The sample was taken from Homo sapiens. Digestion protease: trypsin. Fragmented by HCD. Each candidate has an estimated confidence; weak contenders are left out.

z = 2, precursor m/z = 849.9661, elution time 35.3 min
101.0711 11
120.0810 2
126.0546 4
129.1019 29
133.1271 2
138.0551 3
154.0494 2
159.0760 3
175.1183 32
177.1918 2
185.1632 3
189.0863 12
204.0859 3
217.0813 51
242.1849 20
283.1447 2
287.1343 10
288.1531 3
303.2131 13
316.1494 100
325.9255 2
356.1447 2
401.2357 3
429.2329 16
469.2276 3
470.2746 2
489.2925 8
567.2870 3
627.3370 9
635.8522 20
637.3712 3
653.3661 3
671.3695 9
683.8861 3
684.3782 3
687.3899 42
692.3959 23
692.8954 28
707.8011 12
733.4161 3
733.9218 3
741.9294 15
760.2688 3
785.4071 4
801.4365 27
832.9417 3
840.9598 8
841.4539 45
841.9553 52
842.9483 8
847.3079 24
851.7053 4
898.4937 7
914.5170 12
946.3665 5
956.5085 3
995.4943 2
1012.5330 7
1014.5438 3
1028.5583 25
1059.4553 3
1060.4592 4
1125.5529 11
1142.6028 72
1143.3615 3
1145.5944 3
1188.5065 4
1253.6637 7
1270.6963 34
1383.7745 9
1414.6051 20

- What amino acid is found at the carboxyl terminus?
  Residue: arginine (R).

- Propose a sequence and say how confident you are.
  SEVIKNNLNPTWKR, very strong

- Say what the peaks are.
  y1 at 175.12, y2 at 303.21, y3 at 489.29, y5 at 687.39, y6 at 801.44, y7 at 914.52, y8 at 1028.56, y9 at 1142.60, y10 at 1270.70, y10++ at 635.85, y11 at 1383.77, y11++ at 692.40, y12++ at 741.93, b2 at 217.08, b3 at 316.15, b4 at 429.23, b6 at 671.37, b7 at 785.41, b8 at 898.49, b9 at 1012.53, y10-NH3 at 1253.66, y10-NH3++ at 627.34, y11-NH3++ at 683.89, y12-NH3++ at 733.42, a2 at 189.09, a3 at 288.15, a4 at 401.24, precursor-H2O++ at 840.96, precursor-NH3++ at 841.45, IK internal at 242.18, y11++ isotope at 692.90, y12-NH3++ isotope at 733.92, precursor-NH3++ isotope at 841.96

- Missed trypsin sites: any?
  2 altogether: after K5 and K13.